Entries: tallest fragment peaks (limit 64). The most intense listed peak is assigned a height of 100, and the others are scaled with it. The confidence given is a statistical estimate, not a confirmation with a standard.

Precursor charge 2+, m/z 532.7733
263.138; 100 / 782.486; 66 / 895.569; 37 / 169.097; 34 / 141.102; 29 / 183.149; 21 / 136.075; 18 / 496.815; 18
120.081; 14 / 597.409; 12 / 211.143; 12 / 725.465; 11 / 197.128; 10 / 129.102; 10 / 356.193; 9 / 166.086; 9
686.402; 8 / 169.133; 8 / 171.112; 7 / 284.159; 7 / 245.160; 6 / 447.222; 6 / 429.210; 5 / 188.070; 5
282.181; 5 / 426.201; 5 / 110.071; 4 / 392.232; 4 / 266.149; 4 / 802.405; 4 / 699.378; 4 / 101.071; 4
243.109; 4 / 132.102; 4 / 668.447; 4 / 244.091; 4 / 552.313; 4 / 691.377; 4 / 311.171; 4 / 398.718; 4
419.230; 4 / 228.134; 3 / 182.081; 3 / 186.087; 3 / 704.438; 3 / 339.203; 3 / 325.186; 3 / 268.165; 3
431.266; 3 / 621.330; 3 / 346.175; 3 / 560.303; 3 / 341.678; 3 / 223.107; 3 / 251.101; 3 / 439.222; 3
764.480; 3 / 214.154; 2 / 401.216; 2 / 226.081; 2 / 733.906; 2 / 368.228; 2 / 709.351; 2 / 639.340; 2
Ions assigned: y1+ +F at 166.086 | y2+ +P at 263.138 | y3+ +Y at 426.201 | y6+ +PVS at 709.351 | b2+ +IG at 171.112 | b3+ +G at 228.134 | b4+ +Q at 356.193 | b6+ +PV at 552.313 | b7+ +S at 639.340 | b8+ +Y at 802.405 | b7-H2O+ at 621.330 | int GGQ at 243.109 | int PVS-H2O at 266.149 | int PVS at 284.159 | int QPV at 325.186 | int PVSY at 447.222 | Imm-Q at 101.071 | Imm-F at 120.081 | Imm-Y at 136.075
Shortlist:
- IGGQPVSYPF 0.99
Chemical formula: C51H73N11O14 | Matched intensity: 35% | Bonds covered: 7 of 9 | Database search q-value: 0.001 | Protein match: Cytochrome b (MT-CYB, P00156) | Species: Homo sapiens | Neutral mass: 1063.532 Da | Residues whose order the peaks leave open: I1-G2, P5-V6
Probable second peptide in the scan: APLGGAPRLVL [z=2] - y1+ at 132.102 | b2+ at 169.097 | b3+ at 282.181 | b4+ at 339.203 | y5+ at 597.409 | y6+ at 668.447 | y7+ at 725.465 | y8+ at 782.486 | y9+ at 895.569

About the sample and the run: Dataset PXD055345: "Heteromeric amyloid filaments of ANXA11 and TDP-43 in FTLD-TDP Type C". The sample was taken from Homo sapiens. Sample details: material: prefrontal cortex, sarkosyl-insoluble filament extract; clinical group: FTLD-TDP type C; extract: sarkosyl-insoluble, chymotrypsin digest; fraction: 1. Proteolysis was carried out with chymotrypsin. Fragmentation: HCD; instrument: Q Exactive Plus.